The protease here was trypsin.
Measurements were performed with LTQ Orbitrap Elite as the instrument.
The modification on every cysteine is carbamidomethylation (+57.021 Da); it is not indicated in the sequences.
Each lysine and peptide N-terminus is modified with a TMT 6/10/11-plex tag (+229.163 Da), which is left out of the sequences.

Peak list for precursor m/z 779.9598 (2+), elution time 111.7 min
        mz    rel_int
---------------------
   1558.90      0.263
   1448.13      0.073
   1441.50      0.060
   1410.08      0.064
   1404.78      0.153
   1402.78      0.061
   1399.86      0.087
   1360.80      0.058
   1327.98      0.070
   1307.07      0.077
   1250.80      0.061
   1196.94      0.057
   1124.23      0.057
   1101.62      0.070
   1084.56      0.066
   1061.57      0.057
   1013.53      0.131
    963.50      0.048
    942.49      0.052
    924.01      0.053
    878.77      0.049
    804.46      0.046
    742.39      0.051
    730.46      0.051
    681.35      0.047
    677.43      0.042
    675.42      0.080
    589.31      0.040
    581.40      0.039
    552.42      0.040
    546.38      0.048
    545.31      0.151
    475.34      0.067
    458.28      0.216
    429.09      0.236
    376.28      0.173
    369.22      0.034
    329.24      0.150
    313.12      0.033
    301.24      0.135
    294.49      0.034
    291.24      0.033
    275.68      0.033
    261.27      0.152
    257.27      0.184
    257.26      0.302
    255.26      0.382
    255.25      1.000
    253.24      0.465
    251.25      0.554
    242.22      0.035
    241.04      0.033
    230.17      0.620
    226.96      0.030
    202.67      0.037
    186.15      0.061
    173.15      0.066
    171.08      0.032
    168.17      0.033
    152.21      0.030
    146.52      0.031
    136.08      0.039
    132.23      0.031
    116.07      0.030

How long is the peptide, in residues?
It has 10 residues.

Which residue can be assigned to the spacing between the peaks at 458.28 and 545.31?
gap=87.03; residue=serine (S); residue mass=87.03

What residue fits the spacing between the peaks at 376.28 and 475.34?
That is a gap of 99.06, so it matches valine (V) (residue mass 99.07).

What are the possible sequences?
VESPLEEAVK, 99%

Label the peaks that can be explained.
376.28 is y1, 475.34 is y2, 546.38 is y3, 675.42 is y4, 804.46 is y5, 1101.62 is y8, 329.24 is b1, 458.28 is b2, 545.31 is b3, 1013.53 is b7, 1084.56 is b8, 301.24 is a1, 1558.90 is precursor, 230.17 is cleaved tag